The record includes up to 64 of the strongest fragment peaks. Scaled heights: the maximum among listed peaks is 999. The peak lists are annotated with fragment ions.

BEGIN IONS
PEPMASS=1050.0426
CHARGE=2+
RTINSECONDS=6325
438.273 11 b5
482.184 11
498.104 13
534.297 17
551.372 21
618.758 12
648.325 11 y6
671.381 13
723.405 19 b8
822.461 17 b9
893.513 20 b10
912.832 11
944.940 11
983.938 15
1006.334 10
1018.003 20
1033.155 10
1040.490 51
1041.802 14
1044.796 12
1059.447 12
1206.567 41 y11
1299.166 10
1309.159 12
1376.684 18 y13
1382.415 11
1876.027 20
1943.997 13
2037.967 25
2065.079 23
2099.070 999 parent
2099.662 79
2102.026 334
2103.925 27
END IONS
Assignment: PGGLLLGDVAPNFEAN(deam)TTVGR
Estimated confidence: 35%
Other contenders: PGGLLLGDVAPN(deam)FEANTTVGR (5%)
Positional isomers that this scan does not fully resolve.
Precursor neutral mass: 2098.071 Da

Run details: The specimen is from Homo sapiens. Digestion of the proteins employed trypsin. Recorded on timsTOF Pro 2.